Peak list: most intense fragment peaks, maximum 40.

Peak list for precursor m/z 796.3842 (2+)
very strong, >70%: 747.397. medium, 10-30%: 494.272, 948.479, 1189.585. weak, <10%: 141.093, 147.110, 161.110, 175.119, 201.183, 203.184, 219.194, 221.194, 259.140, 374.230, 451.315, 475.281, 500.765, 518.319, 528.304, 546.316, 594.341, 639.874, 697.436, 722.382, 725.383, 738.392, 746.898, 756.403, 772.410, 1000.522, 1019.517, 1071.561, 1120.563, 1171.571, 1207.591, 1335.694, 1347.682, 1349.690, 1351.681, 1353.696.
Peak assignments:
y(1): 175.12
y(4): 494.27
y(6): 722.38
y(8): 948.48
y(9): 1019.52
y(10): 1120.56
y(2)-NH3: 259.14
b(2)-H3PO4: 475.28
b(3)-H3PO4: 546.32
b(5)-H3PO4: 772.41
b(7)-H3PO4: 1000.52
b(8)-H3PO4: 1071.56
prec-H3PO4++: 747.40
Peptide candidates:
#1 [iTRAQ8plex]-S[Phospho]TAPEIDAFTR, secure, 98%
Calculated monoisotopic mass: 1590.7598 Da | Mass error: -3.7 ppm | Matched intensity: 69% | Neutral mass: 1590.754 Da | Order not shown by the fragments: P4-E5, I6-D7, A8-T10

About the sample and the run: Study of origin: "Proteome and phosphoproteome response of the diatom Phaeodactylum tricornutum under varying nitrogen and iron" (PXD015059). The sample originates from Phaeodactylum tricornutum. Mass spectrometer: LTQ Orbitrap Velos.